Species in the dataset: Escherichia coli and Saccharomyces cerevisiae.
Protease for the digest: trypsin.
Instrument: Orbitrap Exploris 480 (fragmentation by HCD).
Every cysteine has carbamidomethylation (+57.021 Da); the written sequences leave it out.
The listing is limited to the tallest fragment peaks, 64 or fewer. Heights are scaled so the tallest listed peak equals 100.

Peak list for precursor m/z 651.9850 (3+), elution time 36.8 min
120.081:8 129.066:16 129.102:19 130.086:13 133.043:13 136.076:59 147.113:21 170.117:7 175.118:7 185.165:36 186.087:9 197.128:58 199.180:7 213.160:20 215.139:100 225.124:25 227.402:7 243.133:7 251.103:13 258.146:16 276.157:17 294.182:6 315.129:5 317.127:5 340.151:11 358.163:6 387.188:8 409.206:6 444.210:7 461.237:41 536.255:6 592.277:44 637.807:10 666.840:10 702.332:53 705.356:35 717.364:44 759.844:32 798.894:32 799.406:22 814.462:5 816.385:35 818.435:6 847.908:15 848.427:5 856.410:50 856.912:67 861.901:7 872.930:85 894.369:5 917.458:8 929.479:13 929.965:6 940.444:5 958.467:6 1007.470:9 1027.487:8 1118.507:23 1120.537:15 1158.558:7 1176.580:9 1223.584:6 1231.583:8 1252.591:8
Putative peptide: EIDYTRPTCILMGQEK
Reliability: 0.99
Modified residues: only the fixed ones
Calculated mass: 1952.9336 Da
Intensity explained: 58%
Bonds covered: 11 of 15
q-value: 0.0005
Observed mass: 1952.933 Da
Order not fixed by the main ion series: E1-I2, P7-C9, G13-Q14
Peak identities:
- y1-H2O, 129.102
- y1-NH3, 130.086
- immonium C(cam), 133.043
- immonium Y, 136.076
- y1, 147.113
- GQ internal, 186.087
- a2, 215.139
- b2-H2O, 225.124
- b2, 243.133
- y2-H2O, 258.146
- y2, 276.157
- GQE internal, 315.129
- MGQ internal, 317.127
- b3-H2O, 340.151
- b3, 358.163
- y3-NH3, 387.188
- y4-NH3, 444.210
- y4, 461.237
- y5, 592.277
- y11 2+, 666.840
- y6, 705.356
- y12 2+, 717.364
- y13 2+, 798.894
- y7, 818.435
- y14-NH3 2+, 847.908
- y14 2+, 856.410
- y14 2+ isotope, 856.912
- b8-H2O, 958.467
- b9-H2O, 1118.507
- y10-H2O, 1158.558
- y10, 1176.580
- b10-H2O, 1231.583